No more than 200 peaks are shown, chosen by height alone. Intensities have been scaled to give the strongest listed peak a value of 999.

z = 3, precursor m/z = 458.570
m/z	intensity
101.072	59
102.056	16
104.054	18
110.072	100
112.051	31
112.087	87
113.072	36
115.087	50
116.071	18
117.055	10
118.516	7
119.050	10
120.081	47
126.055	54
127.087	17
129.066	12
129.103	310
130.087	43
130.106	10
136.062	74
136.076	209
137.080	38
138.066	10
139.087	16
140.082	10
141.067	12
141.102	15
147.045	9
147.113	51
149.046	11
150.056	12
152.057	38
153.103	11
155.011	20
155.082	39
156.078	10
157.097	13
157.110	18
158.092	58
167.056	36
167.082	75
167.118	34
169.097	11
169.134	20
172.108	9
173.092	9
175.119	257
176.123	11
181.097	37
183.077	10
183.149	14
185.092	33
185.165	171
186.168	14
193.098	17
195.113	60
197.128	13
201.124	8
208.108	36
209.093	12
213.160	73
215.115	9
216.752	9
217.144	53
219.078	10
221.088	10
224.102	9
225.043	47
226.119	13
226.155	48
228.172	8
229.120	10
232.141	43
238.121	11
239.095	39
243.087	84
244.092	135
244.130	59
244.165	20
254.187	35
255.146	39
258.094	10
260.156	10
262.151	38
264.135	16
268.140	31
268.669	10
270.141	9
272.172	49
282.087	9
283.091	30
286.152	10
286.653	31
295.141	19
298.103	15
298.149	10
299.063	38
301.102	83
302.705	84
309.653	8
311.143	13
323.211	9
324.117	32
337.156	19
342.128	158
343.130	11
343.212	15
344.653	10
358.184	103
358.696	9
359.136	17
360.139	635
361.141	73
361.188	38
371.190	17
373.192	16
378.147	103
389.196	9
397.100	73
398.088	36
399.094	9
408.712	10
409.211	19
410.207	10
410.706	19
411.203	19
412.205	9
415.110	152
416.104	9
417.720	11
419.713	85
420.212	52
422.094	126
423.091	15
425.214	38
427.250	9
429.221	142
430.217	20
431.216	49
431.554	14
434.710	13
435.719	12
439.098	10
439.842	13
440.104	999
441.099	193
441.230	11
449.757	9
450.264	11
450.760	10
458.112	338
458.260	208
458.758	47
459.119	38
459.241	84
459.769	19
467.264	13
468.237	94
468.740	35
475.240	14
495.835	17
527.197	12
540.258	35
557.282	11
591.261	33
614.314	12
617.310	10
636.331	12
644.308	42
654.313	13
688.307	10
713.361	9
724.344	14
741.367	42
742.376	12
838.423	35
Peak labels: {"101.07": "Imm-Q", "112.09": "Imm-R-NH3", "157.11": "y1-H2O", "158.09": "y1-NH3", "175.12": "y1", "176.12": "y1 isotope", "185.17": "a2", "186.17": "a2 isotope", "213.16": "b2", "215.12": "y2-NH3", "232.14": "y2", "358.18": "y4-H3PO4", "371.19": "y8-H3PO4++", "419.71": "y9-H3PO4++", "420.21": "y9-H3PO4++ isotope", "429.22": "y5-H3PO4", "430.22": "y5-H3PO4 isotope", "468.24": "y10-H3PO4++", "468.74": "y10-H3PO4++ isotope", "527.20": "y5", "557.28": "y6-H3PO4", "644.31": "y7-H3PO4", "741.37": "y8-H3PO4", "742.38": "y8-H3PO4 isotope", "838.42": "y9-H3PO4"}
Ranked matches:
* LVKPPPSQAGS[Phospho]GR (prob. 0.95)
Matched intensity: 18% | Precursor neutral mass: 1372.688 Da

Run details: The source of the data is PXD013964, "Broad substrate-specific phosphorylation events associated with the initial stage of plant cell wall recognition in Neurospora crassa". Source organism: Neurospora crassa. Recorded for this sample: strain: FGSC 2489; genotype: wild type; medium: Vogel's salts, pre-grown on 2% sucrose; treatment: D-glucose; dose: 2 mM; time: 2 minute; extract: IMAC phosphopeptide enrichment. The experiment used Q Exactive as its mass spectrometer.